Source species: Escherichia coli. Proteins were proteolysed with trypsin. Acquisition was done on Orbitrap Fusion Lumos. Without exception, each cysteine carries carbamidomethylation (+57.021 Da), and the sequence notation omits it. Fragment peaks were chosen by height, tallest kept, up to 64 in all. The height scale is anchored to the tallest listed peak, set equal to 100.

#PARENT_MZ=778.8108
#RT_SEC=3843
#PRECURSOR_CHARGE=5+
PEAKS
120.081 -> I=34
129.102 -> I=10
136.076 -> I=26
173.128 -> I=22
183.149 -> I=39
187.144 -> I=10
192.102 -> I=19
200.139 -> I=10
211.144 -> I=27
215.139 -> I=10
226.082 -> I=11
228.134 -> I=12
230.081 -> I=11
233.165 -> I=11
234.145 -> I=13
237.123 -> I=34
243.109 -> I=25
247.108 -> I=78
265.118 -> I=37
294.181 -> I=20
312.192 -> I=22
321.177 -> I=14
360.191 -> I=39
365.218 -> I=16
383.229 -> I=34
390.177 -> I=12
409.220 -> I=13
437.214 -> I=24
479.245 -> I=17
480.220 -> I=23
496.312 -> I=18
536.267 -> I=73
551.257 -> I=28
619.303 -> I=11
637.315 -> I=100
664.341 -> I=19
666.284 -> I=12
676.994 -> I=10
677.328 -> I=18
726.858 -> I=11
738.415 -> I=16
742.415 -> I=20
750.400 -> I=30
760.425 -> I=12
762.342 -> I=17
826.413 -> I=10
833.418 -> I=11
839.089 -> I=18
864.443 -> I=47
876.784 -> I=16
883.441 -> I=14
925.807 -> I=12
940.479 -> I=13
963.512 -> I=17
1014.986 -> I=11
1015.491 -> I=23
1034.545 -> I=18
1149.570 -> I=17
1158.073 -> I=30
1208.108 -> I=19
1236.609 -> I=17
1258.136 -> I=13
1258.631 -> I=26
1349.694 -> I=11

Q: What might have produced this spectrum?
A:
  YTLPLTAINQFLTVGGEWRHDKLSDAVNLTGGTSSK	almost certain, 99%

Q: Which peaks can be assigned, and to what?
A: 637.32 [y7], 247.11 [b2-H2O], 536.27 [y6], 864.44 [y9], 360.19 [b3-H2O], 183.15 [int. LP-CO], 265.12 [b2], 237.12 [a2], 383.23 [int. PLTA], 120.08 [imm. F], 750.40 [y8], 1158.07 [y22++], 211.14 [int. LP], 136.08 [imm. Y], 1258.63 [y24++ M+1], 243.11 [int. NQ], 312.19 [int. TLP], 742.42 [b7-H2O], 294.18 [int. TLP-H2O], 496.31 [int. PLTAI], 1034.55 [y11], 839.09 [y24+++], 1236.61 [y13], 479.25 [y5], 963.51 [y10], 1149.57 [y12], 876.78 [y25+++], 321.18 [y3], 1258.14 [y24++], 234.15 [y2], 390.18 [int. NQF], 760.43 [b7], 925.81 [y26+++], 228.13 [int. IN], 619.30 [y7-H2O], 1349.69 [y14], 187.14 [int. TL-CO], 200.14 [int. IN-CO], 129.10 [y1-H2O], 215.14 [int. TL]

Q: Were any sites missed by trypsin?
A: 2, on the C-terminal side of R19 and K22.

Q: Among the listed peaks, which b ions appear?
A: b2 and b7.

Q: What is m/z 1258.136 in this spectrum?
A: m/z 1258.136 is assigned as y24++, that is, the last 24 residues (TVGGEWRHDKLSDAVNLTGGTSSK), charge 2+.